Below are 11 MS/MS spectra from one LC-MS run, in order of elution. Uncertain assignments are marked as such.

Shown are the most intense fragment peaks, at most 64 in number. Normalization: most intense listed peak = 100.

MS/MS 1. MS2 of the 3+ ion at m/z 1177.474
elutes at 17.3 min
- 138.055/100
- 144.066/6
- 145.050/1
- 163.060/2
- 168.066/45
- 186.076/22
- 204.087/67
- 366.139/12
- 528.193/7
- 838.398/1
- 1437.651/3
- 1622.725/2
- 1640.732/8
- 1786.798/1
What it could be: unassigned

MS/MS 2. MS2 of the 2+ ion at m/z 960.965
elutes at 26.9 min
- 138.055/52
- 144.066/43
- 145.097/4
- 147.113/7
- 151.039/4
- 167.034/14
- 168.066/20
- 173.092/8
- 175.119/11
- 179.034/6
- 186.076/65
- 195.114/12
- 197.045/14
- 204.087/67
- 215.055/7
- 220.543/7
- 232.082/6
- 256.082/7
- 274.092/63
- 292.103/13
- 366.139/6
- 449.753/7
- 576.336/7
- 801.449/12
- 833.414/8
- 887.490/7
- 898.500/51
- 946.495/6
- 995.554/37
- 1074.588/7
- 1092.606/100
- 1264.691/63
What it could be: {"TAPPPPGASQTIK, carrying O-linked sugar of composition HexNAc1Hex1NeuAc1 (+656.228 Da) at an undetermined site": 0.90}
What each peak is: 138.055 HexNAc fragment oxonium, 144.066 HexNAc fragment oxonium, 145.097 a2+, 147.113 y1+, 168.066 HexNAc-2H2O oxonium, 173.092 b2+, 186.076 HexNAc-H2O oxonium, 195.114 internal PP, 204.087 HexNAc oxonium, 274.092 NeuAc-H2O oxonium, 292.103 NeuAc oxonium, 366.139 HexHexNAc oxonium, 449.753 y9++, 576.336 y5+, 801.449 y8+, 898.500 y9+, 995.554 y10+, 1074.588 y11-H2O+, 1092.606 y11+, 1264.691 Y0+

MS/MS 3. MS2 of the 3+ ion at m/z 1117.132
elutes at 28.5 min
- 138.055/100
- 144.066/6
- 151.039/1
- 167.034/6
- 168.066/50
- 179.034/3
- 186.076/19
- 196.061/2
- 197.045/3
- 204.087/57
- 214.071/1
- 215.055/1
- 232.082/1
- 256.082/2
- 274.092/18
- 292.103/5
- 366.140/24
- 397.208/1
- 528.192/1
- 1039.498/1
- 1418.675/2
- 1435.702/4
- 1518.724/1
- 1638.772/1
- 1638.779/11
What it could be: none found

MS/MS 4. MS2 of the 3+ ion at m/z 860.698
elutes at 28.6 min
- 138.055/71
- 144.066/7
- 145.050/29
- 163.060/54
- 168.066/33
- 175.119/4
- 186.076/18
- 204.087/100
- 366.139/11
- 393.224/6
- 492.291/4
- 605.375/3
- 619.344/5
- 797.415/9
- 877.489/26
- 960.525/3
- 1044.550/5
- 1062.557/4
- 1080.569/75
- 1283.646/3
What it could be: {"N(+1702.58)GTLVAFR": 0.90}
What each peak is: 138.055 HexNAc fragment oxonium, 144.066 HexNAc fragment oxonium, 168.066 HexNAc-2H2O oxonium, 175.119 y1+, 186.076 HexNAc-H2O oxonium, 204.087 HexNAc oxonium, 366.139 HexHexNAc oxonium, 393.224 y3+, 492.291 y4+, 605.375 y5+, 877.489 Y0+, 1080.569 Y1+, 1283.646 Y2+

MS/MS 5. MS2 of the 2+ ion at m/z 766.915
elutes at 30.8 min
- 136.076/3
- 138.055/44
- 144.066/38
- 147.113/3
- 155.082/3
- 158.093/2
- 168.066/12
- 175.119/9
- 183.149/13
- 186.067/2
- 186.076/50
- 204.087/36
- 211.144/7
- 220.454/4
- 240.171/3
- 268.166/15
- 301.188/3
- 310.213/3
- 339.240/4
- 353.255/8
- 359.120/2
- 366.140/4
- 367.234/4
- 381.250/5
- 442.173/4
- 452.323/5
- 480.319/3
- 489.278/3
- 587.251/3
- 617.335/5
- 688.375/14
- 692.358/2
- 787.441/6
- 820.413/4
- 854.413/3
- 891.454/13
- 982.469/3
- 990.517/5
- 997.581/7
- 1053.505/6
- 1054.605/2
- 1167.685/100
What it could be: {"LGPLVAQAAT(+365.13)AR": 0.90}
What each peak is: 138.055 HexNAc fragment oxonium, 144.066 HexNAc fragment oxonium, 155.082 internal GP, 158.093 y1-NH3+, 168.066 HexNAc-2H2O oxonium, 175.119 y1+, 183.149 internal PL-CO, 186.076 HexNAc-H2O oxonium, 204.087 HexNAc oxonium, 211.144 internal PL, 240.171 a3+, 268.166 b3+, 310.213 internal PLV, 353.255 a4+, 366.140 HexHexNAc oxonium, 367.234 internal GPLV, 381.250 b4+, 452.323 a5+, 480.319 b5+, 489.278 y5+, 617.335 y6+, 688.375 y7+, 787.441 y8+, 997.581 y10+, 1054.605 y11+, 1167.685 Y0+

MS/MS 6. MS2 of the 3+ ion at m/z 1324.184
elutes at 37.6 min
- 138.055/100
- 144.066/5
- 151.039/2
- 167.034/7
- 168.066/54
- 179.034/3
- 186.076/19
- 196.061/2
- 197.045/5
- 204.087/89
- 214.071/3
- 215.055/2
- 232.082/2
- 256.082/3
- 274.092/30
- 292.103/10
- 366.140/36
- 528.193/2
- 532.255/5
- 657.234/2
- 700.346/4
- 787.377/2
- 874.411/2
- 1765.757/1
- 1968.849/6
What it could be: {"LSC(+57.02)N(+2204.77)SSGWSSPAPQC(+57.02)K": 0.90}
What each peak is: 138.055 HexNAc fragment oxonium, 144.066 HexNAc fragment oxonium, 168.066 HexNAc-2H2O oxonium, 186.076 HexNAc-H2O oxonium, 204.087 HexNAc oxonium, 274.092 NeuAc-H2O oxonium, 292.103 NeuAc oxonium, 366.140 HexHexNAc oxonium, 528.193 Hex2HexNAc oxonium, 532.255 y4+, 657.234 HexHexNAcNeuAc oxonium, 700.346 y6+, 787.377 y7+, 874.411 y8+, 1765.757 Y0+, 1968.849 Y1+

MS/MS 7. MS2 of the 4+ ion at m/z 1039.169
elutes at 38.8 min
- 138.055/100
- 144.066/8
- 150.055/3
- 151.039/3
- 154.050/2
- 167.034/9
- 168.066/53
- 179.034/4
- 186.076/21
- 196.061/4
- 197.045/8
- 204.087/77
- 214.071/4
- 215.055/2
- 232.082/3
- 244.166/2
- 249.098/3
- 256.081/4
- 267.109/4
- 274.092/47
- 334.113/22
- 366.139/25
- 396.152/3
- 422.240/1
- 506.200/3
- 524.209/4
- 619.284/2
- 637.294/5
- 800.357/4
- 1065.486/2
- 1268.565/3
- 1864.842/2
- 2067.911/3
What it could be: {"EHEGAIYPDNTTDFQK, glycosylated (about 2288 Da of glycan, composition uncertain), taking the precursor as the M+1 isotope peak": 0.90}
What each peak is: 138.055 HexNAc fragment oxonium, 144.066 HexNAc fragment oxonium, 168.066 HexNAc-2H2O oxonium, 186.076 HexNAc-H2O oxonium, 204.087 HexNAc oxonium, 249.098 b2-H2O+, 267.109 b2+, 274.092 NeuAc-H2O oxonium, 366.139 HexHexNAc oxonium, 396.152 b3+, 422.240 y3+, 506.200 b5-H2O+, 524.209 b5+, 619.284 b6-H2O+, 637.294 b6+, 800.357 b7+, 1065.486 y9+, 1864.842 Y0+, 2067.911 Y1+

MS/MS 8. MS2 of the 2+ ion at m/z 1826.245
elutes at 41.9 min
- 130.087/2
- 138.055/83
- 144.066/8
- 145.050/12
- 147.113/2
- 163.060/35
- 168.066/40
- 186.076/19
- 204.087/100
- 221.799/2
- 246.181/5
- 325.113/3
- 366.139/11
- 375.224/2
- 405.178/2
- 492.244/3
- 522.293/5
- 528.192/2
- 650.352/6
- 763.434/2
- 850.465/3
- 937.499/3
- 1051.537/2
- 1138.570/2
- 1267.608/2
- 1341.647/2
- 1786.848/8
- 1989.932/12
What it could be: {"FSDGLESN(+1864.63)SSIQFEVK": 0.90}
What each peak is: 130.087 y1-NH3+, 138.055 HexNAc fragment oxonium, 144.066 HexNAc fragment oxonium, 147.113 y1+, 168.066 HexNAc-2H2O oxonium, 186.076 HexNAc-H2O oxonium, 204.087 HexNAc oxonium, 246.181 y2+, 366.139 HexHexNAc oxonium, 375.224 y3+, 405.178 internal QFE, 522.293 y4+, 528.192 Hex2HexNAc oxonium, 650.352 y5+, 763.434 y6+, 850.465 y7+, 937.499 y8+, 1051.537 y9+, 1138.570 y10+, 1267.608 y11+, 1786.848 Y0+, 1989.932 Y1+

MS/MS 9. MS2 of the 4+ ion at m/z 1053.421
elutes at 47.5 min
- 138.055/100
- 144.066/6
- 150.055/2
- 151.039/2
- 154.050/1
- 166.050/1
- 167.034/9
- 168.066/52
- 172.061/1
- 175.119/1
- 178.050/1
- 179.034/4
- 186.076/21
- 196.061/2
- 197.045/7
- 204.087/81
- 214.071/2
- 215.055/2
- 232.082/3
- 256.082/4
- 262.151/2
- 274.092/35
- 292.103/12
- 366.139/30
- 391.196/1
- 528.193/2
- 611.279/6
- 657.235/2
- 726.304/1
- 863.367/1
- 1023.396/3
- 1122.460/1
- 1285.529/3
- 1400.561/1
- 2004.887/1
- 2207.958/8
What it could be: {"LN(+2204.77)YTLDYVC(+57.02)HDGYESR with an M+1 precursor": 0.90}
What each peak is: 138.055 HexNAc fragment oxonium, 144.066 HexNAc fragment oxonium, 168.066 HexNAc-2H2O oxonium, 175.119 y1+, 186.076 HexNAc-H2O oxonium, 204.087 HexNAc oxonium, 262.151 y2+, 274.092 NeuAc-H2O oxonium, 292.103 NeuAc oxonium, 366.139 HexHexNAc oxonium, 391.196 b3+, 528.193 Hex2HexNAc oxonium, 611.279 y5+, 657.235 HexHexNAcNeuAc oxonium, 726.304 y6+, 863.367 y7+, 1023.396 y8+, 1122.460 y9+, 1285.529 y10+, 1400.561 y11+, 2004.887 Y0+, 2207.958 Y1+

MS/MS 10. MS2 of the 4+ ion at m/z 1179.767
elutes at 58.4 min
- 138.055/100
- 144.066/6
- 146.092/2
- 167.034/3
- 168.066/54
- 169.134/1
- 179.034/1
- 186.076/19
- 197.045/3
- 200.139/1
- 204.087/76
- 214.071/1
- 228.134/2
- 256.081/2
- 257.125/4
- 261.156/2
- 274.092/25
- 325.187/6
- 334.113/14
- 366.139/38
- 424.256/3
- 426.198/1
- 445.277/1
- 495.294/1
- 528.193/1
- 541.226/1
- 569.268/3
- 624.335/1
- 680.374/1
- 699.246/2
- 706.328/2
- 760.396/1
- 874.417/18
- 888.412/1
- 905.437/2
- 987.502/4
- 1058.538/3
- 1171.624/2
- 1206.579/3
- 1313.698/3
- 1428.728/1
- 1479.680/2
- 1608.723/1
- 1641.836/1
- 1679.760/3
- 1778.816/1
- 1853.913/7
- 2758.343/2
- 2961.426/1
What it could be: {"NISEGFSGIPDNVDAALALPAHSYSGR plus an N-glycan near 1956 Da; its composition is open, taking the precursor as the M+2 isotope peak": 0.90}
What each peak is: 138.055 HexNAc fragment oxonium, 144.066 HexNAc fragment oxonium, 168.066 HexNAc-2H2O oxonium, 186.076 HexNAc-H2O oxonium, 200.139 a2+, 204.087 HexNAc oxonium, 228.134 b2+, 366.139 HexHexNAc oxonium, 426.198 b4-H2O+, 528.193 Hex2HexNAc oxonium, 541.226 internal PDNVD, 569.268 y5+, 706.328 y6+, 874.417 y8+, 888.412 b9-NH3+, 905.437 b9+, 987.502 y9+, 1058.538 y10+, 1171.624 y11+, 1313.698 y13+, 1428.728 y14+, 1641.836 y16+, 1853.913 y18+, 2758.343 Y0+, 2961.426 Y1+

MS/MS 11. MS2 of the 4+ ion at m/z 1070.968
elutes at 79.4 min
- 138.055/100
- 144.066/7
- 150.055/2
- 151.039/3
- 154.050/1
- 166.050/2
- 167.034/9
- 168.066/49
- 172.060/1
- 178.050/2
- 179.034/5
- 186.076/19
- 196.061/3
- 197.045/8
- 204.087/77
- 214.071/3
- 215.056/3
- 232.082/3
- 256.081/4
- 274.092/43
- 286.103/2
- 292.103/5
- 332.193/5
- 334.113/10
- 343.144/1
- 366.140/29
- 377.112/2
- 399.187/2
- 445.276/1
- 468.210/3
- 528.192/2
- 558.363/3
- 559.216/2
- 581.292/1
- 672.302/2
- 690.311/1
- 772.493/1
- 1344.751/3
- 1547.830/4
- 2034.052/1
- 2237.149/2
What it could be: {"TDC(+57.02)LSLPVFN(+2245.80)DTILIGQK with an M+1 precursor": 0.90}
What each peak is: 138.055 HexNAc fragment oxonium, 144.066 HexNAc fragment oxonium, 168.066 HexNAc-2H2O oxonium, 186.076 HexNAc-H2O oxonium, 204.087 HexNAc oxonium, 274.092 NeuAc-H2O oxonium, 292.103 NeuAc oxonium, 332.193 y3+, 366.140 HexHexNAc oxonium, 377.112 b3+, 445.276 y4+, 528.192 Hex2HexNAc oxonium, 558.363 y5+, 559.216 b5-H2O+, 672.302 b6-H2O+, 690.311 b6+, 772.493 y7+, 1344.751 y12+, 2034.052 Y0+, 2237.149 Y1+

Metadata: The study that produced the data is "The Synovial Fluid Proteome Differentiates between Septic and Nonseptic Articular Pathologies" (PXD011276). The sample derives from Equus caballus. Sample details: material: synovial fluid; health: healthy; collection: post mortem, abattoir; extract: ProteoMiner low-abundance protein enrichment, on-bead tryptic digest. Protein cleavage by trypsin. Spectrometer: Q Exactive.